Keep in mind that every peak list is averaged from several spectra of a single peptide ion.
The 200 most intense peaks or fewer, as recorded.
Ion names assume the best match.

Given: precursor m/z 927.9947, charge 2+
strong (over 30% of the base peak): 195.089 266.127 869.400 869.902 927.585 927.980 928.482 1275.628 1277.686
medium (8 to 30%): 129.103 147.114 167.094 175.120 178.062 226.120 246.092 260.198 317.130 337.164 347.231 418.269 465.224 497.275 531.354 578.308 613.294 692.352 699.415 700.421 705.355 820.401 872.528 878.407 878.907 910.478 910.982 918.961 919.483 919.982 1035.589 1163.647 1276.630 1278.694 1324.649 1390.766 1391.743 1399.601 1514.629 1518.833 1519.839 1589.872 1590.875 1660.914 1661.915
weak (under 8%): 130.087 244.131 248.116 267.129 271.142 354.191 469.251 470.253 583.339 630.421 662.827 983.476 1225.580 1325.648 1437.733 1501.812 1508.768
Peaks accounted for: 147.114 is y1 +K, 260.198 is y2 +L, 347.231 is y3 +S, 418.269 is y4 +A, 531.354 is y5 +L, 630.421 is y6 +V, 872.528 is y8 +NQ, 1035.589 is y9 +Y, 1163.647 is y10 +Q, 1277.686 is y11 +N, 1390.766 is y12 +L, 1518.833 is y13 +Q, 1589.872 is y14 +A, 1660.914 is y15 +A, 195.089 is b2 +GH, 266.127 is b3 +A, 337.164 is b4 +A, 465.224 is b5 +Q, 578.308 is b6 +L, 692.352 is b7 +N, 983.476 is b9 +QY, 1225.580 is b11 +NQ, 613.294 is b11^2, 1324.649 is b12 +V, 662.827 is b12^2, 1437.733 is b13 +L, 1508.768 is b14 +A, 129.103 is y1-H2O, 130.087 is y1-NH3, 1501.812 is y13-NH3, 248.116 is b3-H2O, 167.094 is a2, 919.483 is precursor-NH3^2, 271.142 is int AAQ, 267.129 is b3 13C, 919.982 is precursor-NH3^2 13C, 1278.694 is y11 13C, 1325.648 is b12 13C, 1519.839 is y13 13C, 1590.875 is y14 13C, 1661.915 is y15 13C
Candidate: GHAAQLNQYNQVLASLK
How sure: high, 99%
PTMs: none | Molecular formula: C81H131N25O25 | Calculated monoisotopic mass: 1853.9748 Da | Bonds covered: 14 of 16

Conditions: Source species: Escherichia coli. Fragmentation by HCD.